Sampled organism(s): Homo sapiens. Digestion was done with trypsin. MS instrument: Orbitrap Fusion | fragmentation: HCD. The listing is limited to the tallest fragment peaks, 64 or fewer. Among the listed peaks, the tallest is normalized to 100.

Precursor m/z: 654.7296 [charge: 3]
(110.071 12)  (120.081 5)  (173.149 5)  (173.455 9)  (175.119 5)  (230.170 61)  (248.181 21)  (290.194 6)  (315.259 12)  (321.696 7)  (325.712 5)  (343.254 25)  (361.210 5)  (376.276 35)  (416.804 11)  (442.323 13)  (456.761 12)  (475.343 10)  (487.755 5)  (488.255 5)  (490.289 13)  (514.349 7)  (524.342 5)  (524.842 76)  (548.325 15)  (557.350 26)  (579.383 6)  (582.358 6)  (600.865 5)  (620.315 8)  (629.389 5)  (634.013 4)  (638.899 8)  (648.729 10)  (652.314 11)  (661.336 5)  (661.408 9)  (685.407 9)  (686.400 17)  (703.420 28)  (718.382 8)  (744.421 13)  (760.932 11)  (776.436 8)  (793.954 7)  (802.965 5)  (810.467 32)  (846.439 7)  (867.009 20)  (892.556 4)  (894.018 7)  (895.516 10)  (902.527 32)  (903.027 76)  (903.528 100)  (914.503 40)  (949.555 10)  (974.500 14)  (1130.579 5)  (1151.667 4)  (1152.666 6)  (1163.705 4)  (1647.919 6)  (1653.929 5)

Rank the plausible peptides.
1. [+229.1629]-IVDEIDSEK[+229.1629]VK[+229.1629] [99%]

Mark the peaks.
376.276 = y1 | 475.343 = y2 | 416.804 = y3²⁺ | 524.842 = y5²⁺ | 1163.705 = y6 | 582.358 = y6²⁺ | 638.899 = y7²⁺ | 703.420 = y8²⁺ | 760.932 = y9²⁺ | 810.467 = y10²⁺ | 343.254 = b1 | 442.323 = b2 | 557.350 = b3 | 914.503 = b6 | 1130.579 = b8 | 744.421 = b9²⁺ | 793.954 = b10²⁺ | 315.259 = a1 | 648.729 = prec-H2O³⁺ | 230.170 = whole tag
Likely interfering peptide: [+229.1629]-IVHAFDM[+15.9949]EDLGDK[+229.1629] (3+, m/z 655.35): 548.325 = y3 | 579.383 = b3 | 661.408 = y4 | 776.436 = y5